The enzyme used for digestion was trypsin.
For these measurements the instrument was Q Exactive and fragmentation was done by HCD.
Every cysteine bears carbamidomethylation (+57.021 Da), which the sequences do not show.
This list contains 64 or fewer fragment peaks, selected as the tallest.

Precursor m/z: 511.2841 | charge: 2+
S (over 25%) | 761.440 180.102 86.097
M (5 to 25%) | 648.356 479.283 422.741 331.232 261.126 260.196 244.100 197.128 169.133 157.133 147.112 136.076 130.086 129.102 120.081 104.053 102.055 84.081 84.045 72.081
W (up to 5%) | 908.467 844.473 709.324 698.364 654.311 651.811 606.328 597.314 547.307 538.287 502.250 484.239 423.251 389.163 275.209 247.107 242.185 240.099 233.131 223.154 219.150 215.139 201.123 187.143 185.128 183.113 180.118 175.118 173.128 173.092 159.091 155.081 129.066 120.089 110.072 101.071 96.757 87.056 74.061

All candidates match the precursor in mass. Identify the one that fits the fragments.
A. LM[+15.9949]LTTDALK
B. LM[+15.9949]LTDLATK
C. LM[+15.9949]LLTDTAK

A
A count of matched b and y ions gives 8 for A, 6 for B and 5 for C.

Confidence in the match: 99%
Matched peaks:
74.061: imm(T)
84.081: imm(K-NH3)
86.097: imm(L/I)
104.053: imm(M)
129.102: y(1)-H2O
130.086: y(1)-NH3
147.112: y(1)
157.133: internal AL-CO
185.128: internal AL
187.143: internal LT-CO
197.128: b(2)-CH4SO
215.139: internal LT
233.131: a(2)
242.185: y(2)-H2O
260.196: y(2)
261.126: b(2)
331.232: y(3)
389.163: internal TTDA
479.283: parent-CH4SO^2
547.307: y(5)
648.356: y(6)
761.440: y(7)
844.473: y(8)-CH4SO
908.467: y(8)